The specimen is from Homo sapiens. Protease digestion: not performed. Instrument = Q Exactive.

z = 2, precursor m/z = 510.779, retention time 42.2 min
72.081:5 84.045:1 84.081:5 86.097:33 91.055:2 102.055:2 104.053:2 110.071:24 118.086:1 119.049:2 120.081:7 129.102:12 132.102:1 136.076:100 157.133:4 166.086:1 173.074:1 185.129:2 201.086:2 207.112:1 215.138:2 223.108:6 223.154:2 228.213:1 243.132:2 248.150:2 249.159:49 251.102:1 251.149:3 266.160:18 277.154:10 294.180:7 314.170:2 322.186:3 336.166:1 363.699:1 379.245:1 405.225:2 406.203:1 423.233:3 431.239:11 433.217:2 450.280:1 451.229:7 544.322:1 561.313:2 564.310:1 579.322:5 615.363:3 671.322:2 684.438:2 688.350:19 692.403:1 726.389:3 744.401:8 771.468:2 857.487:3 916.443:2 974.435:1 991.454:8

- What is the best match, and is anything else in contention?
  1) YLEAHLKF: 0.95

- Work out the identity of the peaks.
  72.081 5 ?
84.045 1 immonium E-18
84.081 5 immonium K-17
86.097 33 immonium L/I
91.055 2 ?
102.055 2 immonium E
104.053 2 ?
110.071 24 immonium H
118.086 1 ?
119.049 2 ?
120.081 7 immonium F
129.102 12 ?
132.102 1 ?
136.076 100 immonium Y
157.133 4 ?
166.086 1 y1
173.074 1 ?
185.129 2 ?
201.086 2 int. EA
207.112 1 ?
215.138 2 int. LE-28
223.108 6 ?
223.154 2 int. HL-28
228.213 1 ?
243.132 2 int. LE
248.150 2 ?
249.159 49 a2
251.102 1 ?
251.149 3 int. HL
266.160 18 ?
277.154 10 b2
294.180 7 y2
314.170 2 int. LEA
322.186 3 int. AHL
336.166 1 ?
363.699 1 y6-18^2+
379.245 1 int. HLK
405.225 2 ?
406.203 1 ?
423.233 3 ?
431.239 11 ?
433.217 2 ?
450.280 1 int. AHLK
451.229 7 int. LEAH
544.322 1 y4
561.313 2 ?
564.310 1 ?
579.322 5 ?
615.363 3 y5
671.322 2 ?
684.438 2 ?
688.350 19 ?
692.403 1 ?
726.389 3 y6-18
744.401 8 y6
771.468 2 ?
857.487 3 y7
916.443 2 ?
974.435 1 ?
991.454 8 ?